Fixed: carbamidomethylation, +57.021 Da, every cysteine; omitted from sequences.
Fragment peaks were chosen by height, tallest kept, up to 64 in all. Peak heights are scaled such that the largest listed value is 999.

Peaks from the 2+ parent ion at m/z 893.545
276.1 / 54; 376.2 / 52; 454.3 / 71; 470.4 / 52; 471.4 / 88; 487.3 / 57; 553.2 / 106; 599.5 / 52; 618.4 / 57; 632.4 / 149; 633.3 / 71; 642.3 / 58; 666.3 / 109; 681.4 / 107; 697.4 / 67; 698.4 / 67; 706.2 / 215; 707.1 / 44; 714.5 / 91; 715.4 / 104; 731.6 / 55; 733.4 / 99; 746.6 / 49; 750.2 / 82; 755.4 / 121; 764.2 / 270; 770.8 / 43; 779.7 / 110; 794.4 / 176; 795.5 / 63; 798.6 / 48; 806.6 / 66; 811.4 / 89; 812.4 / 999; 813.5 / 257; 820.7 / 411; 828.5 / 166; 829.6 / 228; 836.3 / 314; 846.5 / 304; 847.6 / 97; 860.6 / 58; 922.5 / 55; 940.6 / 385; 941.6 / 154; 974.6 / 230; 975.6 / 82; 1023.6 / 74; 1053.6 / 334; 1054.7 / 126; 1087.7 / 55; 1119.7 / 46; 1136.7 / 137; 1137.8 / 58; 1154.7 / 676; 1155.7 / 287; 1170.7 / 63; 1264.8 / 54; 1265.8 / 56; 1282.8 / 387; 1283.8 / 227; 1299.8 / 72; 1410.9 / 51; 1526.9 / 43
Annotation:
y7: 812.4
y8 +K: 940.6
y9 +L: 1053.6
y10 +T: 1154.7
y11 +K: 1282.8
y12++ +K: 706.2
y13++ +F: 779.7
y14++ +L: 836.3
b3 +DLF: 376.2
b5 +KK: 632.4
b6 +T: 733.4
b7 +L: 846.5
b8 +K: 974.6
b10 +PV: 1170.7
b11 +E: 1299.8
b12++ +Q: 714.5
b13 +V: 1526.9
b13++: 764.2
b14++ +L: 820.7
y4-NH3: 470.4
y5-NH3: 599.5
y6-H2O: 697.4
y6-NH3: 698.4
y7-H2O: 794.4
y8-H2O: 922.5
y10-H2O: 1136.7
y11-H2O: 1264.8
y11-NH3: 1265.8
b7-H2O: 828.5
y6 or b6-H2O: 715.4
b5 13C: 633.3
y7 13C: 813.5
b7 13C: 847.6
y8 13C: 941.6
b8 13C: 975.6
y10 13C: 1155.7
y11 13C: 1283.8
Matches: {"DLFKKTLKPVEQVLK": "99%"}
Modifications: none | Formula: C84H144N20O22 | Calculated mass: 1785.0764 Da | Share of listed intensity explained: 78% | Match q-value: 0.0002 | From protein: Endoplasmic reticulum chaperone BiP (bip1, P36604) | Location: 338-352 | Taxon: Schizosaccharomyces pombe | Neutral mass: 1785.075 Da

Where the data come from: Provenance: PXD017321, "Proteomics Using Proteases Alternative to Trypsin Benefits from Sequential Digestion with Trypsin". The material is from Schizosaccharomyces pombe OY26. Conditions of this sample: strain: oy26; material: whole cell lysate; extract: in-gel digest with AspN. Peptides were produced with Asp-N as the protease. Peptides were fragmented with CID and the spectra were recorded on LTQ Orbitrap Elite. MS2 resolution: low (0.5 m/z tolerance).